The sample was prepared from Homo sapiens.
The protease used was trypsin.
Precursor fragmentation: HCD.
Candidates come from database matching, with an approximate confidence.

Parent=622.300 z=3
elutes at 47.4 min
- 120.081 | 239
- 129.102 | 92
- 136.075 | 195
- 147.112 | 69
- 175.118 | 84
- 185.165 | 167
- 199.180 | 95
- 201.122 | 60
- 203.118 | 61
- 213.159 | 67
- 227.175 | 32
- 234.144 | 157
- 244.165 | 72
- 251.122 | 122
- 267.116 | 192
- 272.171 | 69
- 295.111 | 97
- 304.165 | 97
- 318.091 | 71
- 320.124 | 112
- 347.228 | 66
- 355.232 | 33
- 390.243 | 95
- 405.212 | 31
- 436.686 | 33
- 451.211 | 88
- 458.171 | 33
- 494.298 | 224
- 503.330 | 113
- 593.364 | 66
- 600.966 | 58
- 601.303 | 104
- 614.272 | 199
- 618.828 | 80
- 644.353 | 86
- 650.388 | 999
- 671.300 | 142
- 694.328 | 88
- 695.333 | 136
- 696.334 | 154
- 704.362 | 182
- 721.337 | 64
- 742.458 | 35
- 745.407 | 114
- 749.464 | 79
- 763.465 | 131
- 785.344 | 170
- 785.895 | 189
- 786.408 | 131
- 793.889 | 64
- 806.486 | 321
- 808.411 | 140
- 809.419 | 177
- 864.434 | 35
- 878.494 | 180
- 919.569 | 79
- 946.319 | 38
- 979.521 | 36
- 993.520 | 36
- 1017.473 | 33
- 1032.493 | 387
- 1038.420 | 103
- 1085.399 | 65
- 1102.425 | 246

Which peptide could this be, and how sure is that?
#1 M(+15.99)FYGNSDDIGVFLSKR | 99%

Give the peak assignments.
120.081 -> F immonium, 136.075 -> Y immonium, 175.118 -> y1, 267.116 -> a2, 295.111 -> b2, 304.165 -> internal-GVF, 318.091 -> internal-SDD, 390.243 -> y3, 458.171 -> b3, 503.330 -> y4, 600.966 -> parent-CH4SO(3+), 601.303 -> parent-CH4SO(3+) 13C, 618.828 -> y11(2+), 650.388 -> y5, 704.362 -> y13(2+), 749.464 -> y6, 785.895 -> y14(2+), 806.486 -> y7, 919.569 -> y8, 946.319 -> b8

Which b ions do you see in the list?
b2, b3 and b8.

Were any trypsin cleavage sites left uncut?
n = 1; after K15.